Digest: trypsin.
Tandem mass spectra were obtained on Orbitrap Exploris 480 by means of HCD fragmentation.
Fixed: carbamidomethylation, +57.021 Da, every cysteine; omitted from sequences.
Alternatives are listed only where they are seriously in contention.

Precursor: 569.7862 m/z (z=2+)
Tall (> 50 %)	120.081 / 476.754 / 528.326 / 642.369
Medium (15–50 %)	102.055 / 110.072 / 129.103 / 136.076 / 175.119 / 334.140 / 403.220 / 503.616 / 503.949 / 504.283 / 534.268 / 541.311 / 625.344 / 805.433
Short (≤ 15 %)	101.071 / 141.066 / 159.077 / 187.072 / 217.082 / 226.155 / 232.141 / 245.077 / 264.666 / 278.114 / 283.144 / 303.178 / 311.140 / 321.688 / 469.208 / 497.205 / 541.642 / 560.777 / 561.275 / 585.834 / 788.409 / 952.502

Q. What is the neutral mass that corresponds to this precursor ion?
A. Computed: 1137.558 Da. Method: (m/z − 1.00728) × 2.

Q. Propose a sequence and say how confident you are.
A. ADFYNPKAGR
Match confidence: 99%
Close rivals: none

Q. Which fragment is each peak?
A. 175.119 = y1 | 232.141 = y2 | 303.178 = y3 | 528.326 = y5 | 264.666 = y5 2+ | 642.369 = y6 | 321.688 = y6 2+ | 805.433 = y7 | 403.220 = y7 2+ | 952.502 = y8 | 476.754 = y8 2+ | 534.268 = y9 2+ | 187.072 = b2 | 334.140 = b3 | 497.205 = b4 | 625.344 = y6-NH3 | 788.409 = y7-NH3 | 159.077 = a2 | 469.208 = a4 | 560.777 = precursor-H2O 2+ | 561.275 = precursor-NH3 2+ | 226.155 = int. PK | 278.114 = int. YN | 283.144 = int. FY-CO | 311.140 = int. FY | 120.081 = immonium F | 136.076 = immonium Y

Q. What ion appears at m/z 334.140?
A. The peak at m/z 334.140 belongs to b3, i.e. the first 3 residues (ADF), charge 1+.

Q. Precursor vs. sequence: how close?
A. Theoretical m/z = 569.7856, thus error = +1.0 ppm.